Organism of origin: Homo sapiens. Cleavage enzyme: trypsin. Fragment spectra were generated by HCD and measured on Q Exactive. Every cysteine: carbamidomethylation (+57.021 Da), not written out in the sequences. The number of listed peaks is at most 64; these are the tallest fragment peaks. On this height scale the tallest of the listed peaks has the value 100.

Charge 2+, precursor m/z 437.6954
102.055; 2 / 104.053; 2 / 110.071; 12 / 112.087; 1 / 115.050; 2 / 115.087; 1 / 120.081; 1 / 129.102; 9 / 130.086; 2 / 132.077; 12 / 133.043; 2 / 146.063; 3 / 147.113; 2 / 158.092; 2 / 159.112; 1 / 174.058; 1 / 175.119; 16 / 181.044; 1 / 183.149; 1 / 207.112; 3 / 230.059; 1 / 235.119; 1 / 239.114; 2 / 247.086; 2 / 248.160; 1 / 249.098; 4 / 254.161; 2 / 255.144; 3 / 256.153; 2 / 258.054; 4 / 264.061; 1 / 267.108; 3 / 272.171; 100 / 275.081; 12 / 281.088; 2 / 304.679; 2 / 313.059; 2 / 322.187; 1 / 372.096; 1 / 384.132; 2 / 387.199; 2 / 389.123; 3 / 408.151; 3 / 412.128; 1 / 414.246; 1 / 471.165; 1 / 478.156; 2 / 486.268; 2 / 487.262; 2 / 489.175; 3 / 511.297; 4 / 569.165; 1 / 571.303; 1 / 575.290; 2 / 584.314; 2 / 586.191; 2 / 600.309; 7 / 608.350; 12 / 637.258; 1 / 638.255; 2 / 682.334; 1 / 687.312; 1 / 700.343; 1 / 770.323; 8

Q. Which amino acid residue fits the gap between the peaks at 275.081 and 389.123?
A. The step is 114.042; asparagine (N) has residue mass 114.043 and matches it.

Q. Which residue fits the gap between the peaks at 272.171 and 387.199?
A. Observed 115.028, residue mass 115.027, matched to aspartate (D).

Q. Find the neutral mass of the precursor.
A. The calculation (m/z − 1.00728) × 2 returns 873.376 Da.

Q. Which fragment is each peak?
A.
112.087  imm. R-NH3
133.043  imm. C(cam)
158.092  y1-NH3
175.119  y1
247.086  a2
254.161  y2-H2O
255.144  y2-NH3
258.054  b2-NH3
272.171  y2
275.081  b2
372.096  b3-NH3
387.199  y3
389.123  b3
471.165  b4-NH3
486.268  y4
489.175  internal CNVD
586.191  b5-NH3
600.309  y5

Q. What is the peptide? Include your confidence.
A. NCNVDPR, probability 0.99

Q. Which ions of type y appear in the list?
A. y1, y2, y3, y4 and y5.

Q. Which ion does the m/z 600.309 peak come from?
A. What appears at m/z 600.309 is y5, namely the last 5 residues (NVDPR), charge 1+.

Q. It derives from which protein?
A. Hsp90 co-chaperone Cdc37-like 1 (CDC37L1, Q7L3B6), residues 232 to 238.